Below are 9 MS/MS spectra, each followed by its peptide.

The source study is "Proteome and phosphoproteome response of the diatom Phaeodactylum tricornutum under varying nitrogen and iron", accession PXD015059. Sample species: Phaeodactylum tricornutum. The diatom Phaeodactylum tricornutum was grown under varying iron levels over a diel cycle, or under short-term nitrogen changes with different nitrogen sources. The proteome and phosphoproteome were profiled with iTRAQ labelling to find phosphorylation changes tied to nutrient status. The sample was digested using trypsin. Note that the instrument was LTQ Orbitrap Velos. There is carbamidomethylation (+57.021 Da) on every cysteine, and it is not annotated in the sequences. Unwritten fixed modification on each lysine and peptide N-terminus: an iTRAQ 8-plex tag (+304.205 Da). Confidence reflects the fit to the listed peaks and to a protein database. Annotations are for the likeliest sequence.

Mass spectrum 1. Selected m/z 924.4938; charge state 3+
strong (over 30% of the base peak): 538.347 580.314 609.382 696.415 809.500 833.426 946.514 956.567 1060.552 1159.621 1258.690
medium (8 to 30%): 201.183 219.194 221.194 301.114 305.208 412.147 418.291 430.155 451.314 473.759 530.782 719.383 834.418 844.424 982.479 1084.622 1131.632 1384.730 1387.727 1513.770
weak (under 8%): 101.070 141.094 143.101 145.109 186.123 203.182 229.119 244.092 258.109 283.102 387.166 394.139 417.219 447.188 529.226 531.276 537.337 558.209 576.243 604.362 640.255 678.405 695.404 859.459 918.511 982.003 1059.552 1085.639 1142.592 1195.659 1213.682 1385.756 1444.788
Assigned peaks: y1+ +K = 451.31, y2+ +S = 538.35, y3+ +A = 609.38, y4+ +S = 696.42, y5+ +I = 809.50, y6+ +F = 956.57, y7+ +Q = 1084.62, y10+ +GNE = 1384.73, y11+ +E = 1513.77, b1+ +L = 418.29, b3+ +GE = 604.36, b4+ +D = 719.38, b5+ +N = 833.43, b6+ +I = 946.51, b7+ +N = 1060.55, b8+ +V = 1159.62, b9+ +V = 1258.69, b10+ +E = 1387.73, y4-H2O+ = 678.41, y8-H2O+ = 1195.66, b8-NH3+ = 1142.59, a6+ = 918.51, a8+ = 1131.63, internal VE = 229.12, internal NE = 244.09, internal EQ = 258.11, internal EGN-H2O = 283.10, internal EGN = 301.11, internal EGNE = 430.16, immonium Q = 101.07
Possible sequences:
1. LGEDNINVVEGNEQFISASK - high
Molecular formula: C106[13C]14H195N31[15N]2O41 | Calculated monoisotopic mass: 2770.4599 Da | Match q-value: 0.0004 | Residues the ladder does not order: G2-E3, G11-E13

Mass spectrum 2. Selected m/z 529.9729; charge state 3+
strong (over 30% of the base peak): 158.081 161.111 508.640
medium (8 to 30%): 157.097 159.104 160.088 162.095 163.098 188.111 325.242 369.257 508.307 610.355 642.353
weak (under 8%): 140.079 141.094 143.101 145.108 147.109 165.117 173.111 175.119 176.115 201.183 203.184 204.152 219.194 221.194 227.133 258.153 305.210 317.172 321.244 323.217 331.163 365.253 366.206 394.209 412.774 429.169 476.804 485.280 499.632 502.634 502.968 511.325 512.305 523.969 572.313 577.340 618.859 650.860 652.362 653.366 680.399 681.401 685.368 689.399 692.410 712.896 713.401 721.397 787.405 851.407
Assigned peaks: y1+ +R = 175.12, y8+ = 851.41, b1++ +K = 369.26, b2++ +S = 412.77, b3++ +Q = 476.80, b6++ +GSG = 577.34, b7++ +M[Oxidation] = 650.86, y6-CH4SO+ = 572.31, y8-CH4SO+ = 787.41, b7-NH3++ = 642.35, precursor-CH4SO+++ = 508.64, precursor-H2O+++ = 523.97, tag ion = 305.21
Possible sequences:
1. KSQGSGM[Oxidation]LR - fairly high
Molecular formula: C52[13C]14H118N20[15N]2O20S | Calculated monoisotopic mass: 1586.9024 Da | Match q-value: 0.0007 | Residues the ladder does not order: G4-G6

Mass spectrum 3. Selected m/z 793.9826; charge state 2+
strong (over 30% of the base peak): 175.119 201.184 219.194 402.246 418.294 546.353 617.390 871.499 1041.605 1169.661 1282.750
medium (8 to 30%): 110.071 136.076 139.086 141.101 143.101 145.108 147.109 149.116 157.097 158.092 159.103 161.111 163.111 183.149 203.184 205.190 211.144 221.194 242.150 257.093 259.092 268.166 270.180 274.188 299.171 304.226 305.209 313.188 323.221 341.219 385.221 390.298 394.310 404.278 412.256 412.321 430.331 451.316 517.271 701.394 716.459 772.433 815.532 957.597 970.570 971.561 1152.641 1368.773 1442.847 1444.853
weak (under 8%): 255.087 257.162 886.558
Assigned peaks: y1+ +R = 175.12, y2+ +V = 274.19, y3+ +Q = 402.25, y4+ +D = 517.27, y6+ +AI = 701.39, y7+ +A = 772.43, y8+ +V = 871.50, y9+ +V = 970.57, y10+ +A = 1041.61, y11+ +Q = 1169.66, b1+ +L = 418.29, b2+ +Q = 546.35, b3+ +A = 617.39, b4+ +V = 716.46, b5+ +V = 815.53, b6+ +A = 886.56, b7+ +A = 957.60, y1-NH3+ = 158.09, y2-NH3+ = 257.16, y3-NH3+ = 385.22, y11-NH3+ = 1152.64, a1+ = 390.30, internal VAA = 242.15, internal AVV = 270.18, internal QAV = 299.17, internal AVVA = 341.22
Possible sequences:
1. LQAVVAAIDQVR - high
Molecular formula: C63[13C]7H123N20[15N]O20 | Calculated monoisotopic mass: 1585.9458 Da | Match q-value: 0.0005 | Residues the ladder does not order: none

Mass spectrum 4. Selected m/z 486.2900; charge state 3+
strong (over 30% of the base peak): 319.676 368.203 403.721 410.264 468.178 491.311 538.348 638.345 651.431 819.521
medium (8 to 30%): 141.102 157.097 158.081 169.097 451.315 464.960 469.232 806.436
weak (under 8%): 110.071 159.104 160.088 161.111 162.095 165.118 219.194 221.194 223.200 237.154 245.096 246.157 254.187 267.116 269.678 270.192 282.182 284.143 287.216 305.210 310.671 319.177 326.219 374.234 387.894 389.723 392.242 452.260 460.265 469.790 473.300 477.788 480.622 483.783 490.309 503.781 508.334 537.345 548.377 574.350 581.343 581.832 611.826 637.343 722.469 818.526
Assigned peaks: y1+ +K = 451.32, y2+ +S = 538.35, y2++ = 269.68, y3+ +I = 651.43, y3++ = 326.22, y4+ +A = 722.47, y5+ +P = 819.52, y5++ = 410.26, y6++ +M[Oxidation] = 483.78, b1+ +S = 392.24, b2+ +V = 491.31, b3+ +M[Oxidation] = 638.35, b5+ +PA = 806.44, b2-H2O+ = 473.30, b3-CH4SO+ = 574.35, precursor-CH4SO+++ = 464.96, internal PA-CO = 141.10, internal PA = 169.10, internal M[Oxidation]P = 245.10, internal PAI = 282.18, tag ion = 305.21
Possible sequences:
1. SVM[Oxidation]PAISK - high
Molecular formula: C50[13C]14H113N15[15N]2O18S | Calculated monoisotopic mass: 1455.8581 Da | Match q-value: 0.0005 | Residues the ladder does not order: none

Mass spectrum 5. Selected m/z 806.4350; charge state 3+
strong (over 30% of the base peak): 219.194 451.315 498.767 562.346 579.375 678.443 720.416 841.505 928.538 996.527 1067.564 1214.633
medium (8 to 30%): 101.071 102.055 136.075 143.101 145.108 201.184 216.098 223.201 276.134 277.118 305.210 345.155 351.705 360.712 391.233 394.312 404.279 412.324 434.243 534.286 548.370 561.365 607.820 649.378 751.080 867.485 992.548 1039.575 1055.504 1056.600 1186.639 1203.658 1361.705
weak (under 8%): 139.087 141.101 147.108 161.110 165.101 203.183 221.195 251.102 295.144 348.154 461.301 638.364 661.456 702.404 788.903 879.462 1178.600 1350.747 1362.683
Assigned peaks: y1+ +K = 451.32, y2+ +Q = 579.38, y3+ +V = 678.44, y4+ +Y = 841.51, y5+ +S = 928.54, y6+ +Q = 1056.60, y7+ +F = 1203.66, b1+ +V = 404.28, b2+ +G = 461.30, b3+ +T = 562.35, b4+ +S = 649.38, b5+ +A = 720.42, b6+ +F = 867.49, b7+ +E = 996.53, b8+ +A = 1067.56, b9+ +F = 1214.63, b10+ +F = 1361.71, y2-H2O+ = 561.37, y6-NH3+ = 1039.58, y7-NH3+ = 1186.64, b5-H2O+ = 702.40, internal QS = 216.10, internal SY = 251.10, internal FQ = 276.13, internal FE = 277.12, internal FF = 295.14, internal AFE = 348.15, immonium Q = 101.07, immonium E = 102.06, immonium Y = 136.08, tag ion = 305.21
Possible sequences:
1. VGTSAFEAFFQSYVQK - high
Molecular formula: C99[13C]14H169N25[15N]2O31 | Calculated monoisotopic mass: 2416.2888 Da | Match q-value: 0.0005 | Residues the ladder does not order: none

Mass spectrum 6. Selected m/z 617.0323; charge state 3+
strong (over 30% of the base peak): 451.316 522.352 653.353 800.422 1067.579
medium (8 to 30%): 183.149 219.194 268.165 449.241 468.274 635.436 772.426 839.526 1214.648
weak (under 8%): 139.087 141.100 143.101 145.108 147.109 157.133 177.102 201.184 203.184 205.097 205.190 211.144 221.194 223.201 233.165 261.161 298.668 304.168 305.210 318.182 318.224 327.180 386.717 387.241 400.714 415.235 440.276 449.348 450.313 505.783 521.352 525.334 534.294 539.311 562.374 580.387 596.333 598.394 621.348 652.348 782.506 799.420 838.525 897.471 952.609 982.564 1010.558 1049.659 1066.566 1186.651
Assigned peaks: y1+ +K = 451.32, y2+ +A = 522.35, y3+ +L = 635.44, y3++ = 318.22, y4+ +F = 782.51, y5+ +G = 839.53, y6+ +I = 952.61, y7+ +P = 1049.66, y7++ = 525.33, b1+ +Y = 468.27, b2+ +A = 539.31, b3+ +G = 596.33, b4+ +G = 653.35, b5+ +F = 800.42, b6+ +P = 897.47, b7+ +I = 1010.56, b8+ +G = 1067.58, b9+ +F = 1214.65, a1+ = 440.28, a5+ = 772.43, a7+ = 982.56, a9+ = 1186.65, internal GF-CO = 177.10, internal PI-CO = 183.15, internal GF = 205.10, internal PI = 211.14, internal FL-CO = 233.17, internal FL = 261.16, internal PIG = 268.17, internal IGF = 318.18, internal GFPI = 415.24, tag ion = 305.21
Possible sequences:
1. YAGGFPIGFLAK - high
Molecular formula: C76[13C]14H137N19[15N]2O20 | Calculated monoisotopic mass: 1848.0759 Da | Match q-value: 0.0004 | Residues the ladder does not order: none

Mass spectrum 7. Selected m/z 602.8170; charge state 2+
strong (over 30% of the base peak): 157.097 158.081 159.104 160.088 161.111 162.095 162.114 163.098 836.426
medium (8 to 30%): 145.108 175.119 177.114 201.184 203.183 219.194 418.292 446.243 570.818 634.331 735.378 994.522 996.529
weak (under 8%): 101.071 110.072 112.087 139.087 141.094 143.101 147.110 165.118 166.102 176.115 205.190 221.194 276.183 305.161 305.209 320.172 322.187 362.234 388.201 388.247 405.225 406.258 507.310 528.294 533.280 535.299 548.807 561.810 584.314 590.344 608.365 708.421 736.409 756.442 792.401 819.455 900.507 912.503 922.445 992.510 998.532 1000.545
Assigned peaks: y1+ +R = 175.12, y2+ +F = 322.19, b1+ +T = 406.26, b2+ +T = 507.31, b3+ +T = 608.37, b4+ +Q = 736.41, y2-NH3+ = 305.16, y3-CH4SO+ = 405.23, y4-CH4SO+ = 533.28, y5-CH4SO+ = 634.33, y6-CH4SO+ = 735.38, b3-H2O+ = 590.34, b5-CH4SO+ = 819.46, a4+ = 708.42, precursor-CH4SO++ = 570.82, immonium Q = 101.07, immonium R-NH3 = 112.09
Possible sequences:
1. TTTQM[Oxidation]FR - fairly high
Molecular formula: C44[13C]7H85N14[15N]O16S | Calculated monoisotopic mass: 1203.6225 Da | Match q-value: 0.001 | Residues the ladder does not order: none

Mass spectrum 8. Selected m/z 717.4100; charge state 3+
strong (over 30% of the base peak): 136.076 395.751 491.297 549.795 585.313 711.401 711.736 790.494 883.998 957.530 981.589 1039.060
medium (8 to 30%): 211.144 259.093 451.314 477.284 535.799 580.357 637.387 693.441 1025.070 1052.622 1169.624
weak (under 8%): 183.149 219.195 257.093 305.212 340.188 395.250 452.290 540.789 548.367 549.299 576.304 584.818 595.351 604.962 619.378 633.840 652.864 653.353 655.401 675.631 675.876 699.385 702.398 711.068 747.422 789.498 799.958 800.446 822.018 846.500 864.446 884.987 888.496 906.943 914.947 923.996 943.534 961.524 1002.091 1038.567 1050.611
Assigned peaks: y8+ = 981.59, y8++ = 491.30, y9+ +A = 1052.62, y10++ +H = 595.35, y11++ +D = 652.86, y12++ +V = 702.40, b5+ = 747.42, b6+ +V = 846.50, b7+ +D = 961.52, b8++ +H = 549.80, b9+ +A = 1169.62, b9++ = 585.31, b10++ +P = 633.84, b8-H2O++ = 540.79, b9-H2O++ = 576.30, precursor-H2O+++ = 711.40, precursor-NH3+++ = 711.74, tag ion = 305.21
Possible sequences:
1. ASVANVDHAPPLSIWLR - fairly high
Molecular formula: C91[13C]7H156N27[15N]O26 | Calculated monoisotopic mass: 2149.1951 Da | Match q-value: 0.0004 | Residues the ladder does not order: A1-N5, P11-R17

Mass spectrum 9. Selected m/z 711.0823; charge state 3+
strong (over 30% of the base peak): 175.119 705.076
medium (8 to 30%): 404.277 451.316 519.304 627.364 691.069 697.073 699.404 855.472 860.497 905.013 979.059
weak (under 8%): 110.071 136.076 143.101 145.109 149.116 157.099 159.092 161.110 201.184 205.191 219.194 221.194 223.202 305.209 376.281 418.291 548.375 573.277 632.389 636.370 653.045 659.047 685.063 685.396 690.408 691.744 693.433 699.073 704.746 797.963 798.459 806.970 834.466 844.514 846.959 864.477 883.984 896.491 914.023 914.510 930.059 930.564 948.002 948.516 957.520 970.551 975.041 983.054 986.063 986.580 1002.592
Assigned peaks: y1+ +R = 175.12, y11++ = 636.37, y14++ +ILD = 806.97, y15++ +D = 864.48, b1+ +V = 404.28, b2+ +D = 519.30, b3+ +I = 632.39, b5+ +LD = 860.50, b7+ +AA = 1002.59, b15++ = 979.06, y11-H2O++ = 627.36, y14-H2O++ = 797.96, y14-NH3++ = 798.46, y15-H2O++ = 855.47, b15-NH3++ = 970.55, a1+ = 376.28, precursor-H2O+++ = 705.08, internal PGRFD = 573.28, tag ion = 305.21
Possible sequences:
1. VDILDAALLRPGRFDR - fairly high
Molecular formula: C88[13C]7H159N28[15N]O26 | Calculated monoisotopic mass: 2130.2216 Da | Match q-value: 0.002 | Residues the ladder does not order: L4-D5, L8-D15